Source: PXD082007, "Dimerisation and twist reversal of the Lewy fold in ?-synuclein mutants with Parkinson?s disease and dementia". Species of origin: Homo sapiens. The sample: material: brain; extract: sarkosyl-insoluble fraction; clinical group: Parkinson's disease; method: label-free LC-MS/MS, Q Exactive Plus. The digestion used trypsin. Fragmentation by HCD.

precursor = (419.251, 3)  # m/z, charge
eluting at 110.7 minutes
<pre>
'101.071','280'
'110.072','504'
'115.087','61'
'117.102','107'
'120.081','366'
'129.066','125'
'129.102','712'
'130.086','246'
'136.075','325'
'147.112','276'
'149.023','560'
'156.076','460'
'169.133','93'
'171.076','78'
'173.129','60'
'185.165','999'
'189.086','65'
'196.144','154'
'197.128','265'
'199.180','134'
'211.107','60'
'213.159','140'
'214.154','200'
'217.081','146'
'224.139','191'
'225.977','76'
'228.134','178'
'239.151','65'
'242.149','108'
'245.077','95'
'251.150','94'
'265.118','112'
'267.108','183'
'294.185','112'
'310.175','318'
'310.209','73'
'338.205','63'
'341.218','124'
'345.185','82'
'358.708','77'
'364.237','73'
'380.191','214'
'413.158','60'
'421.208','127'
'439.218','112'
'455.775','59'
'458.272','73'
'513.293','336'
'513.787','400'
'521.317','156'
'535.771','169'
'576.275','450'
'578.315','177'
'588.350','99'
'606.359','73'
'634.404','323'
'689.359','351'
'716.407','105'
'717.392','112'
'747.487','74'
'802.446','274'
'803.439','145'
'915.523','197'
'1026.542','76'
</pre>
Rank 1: LVQLILHEYK
Reliability: 99%
Chemical formula: C60H98N14O15; Monoisotopic mass: 1254.7336 Da; Intensity explained: 59%; Cleavages seen: 8 of 9; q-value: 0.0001; From protein: Developmentally-regulated GTP-binding protein 2 (DRG2, P55039); Protein positions: 202-211; Species: Homo sapiens; Order taken from the database: L1-V2
Assigned peaks: 147.112 -> y1+ | 310.175 -> y2+ | 439.218 -> y3+ | 576.275 -> y4+ | 689.359 -> y5+ | 345.185 -> y5++ | 802.446 -> y6+ | 915.523 -> y7+ | 458.272 -> y7++ | 213.159 -> b2+ | 341.218 -> b3+ | 129.102 -> y1-H2O+ | 130.086 -> y1-NH3+ | 421.208 -> y3-H2O+ | 211.107 -> y3-H2O++ | 513.293 -> y8-H2O++ | 513.787 -> y8-NH3++ | 185.165 -> a2+ | 214.154 -> QL-CO internal | 228.134 -> VQ internal | 242.149 -> QL internal | 251.150 -> LH internal | 267.108 -> HE internal | 364.237 -> ILH internal | 380.191 -> LHE internal | 101.071 -> Q immonium | 110.072 -> H immonium | 136.075 -> Y immonium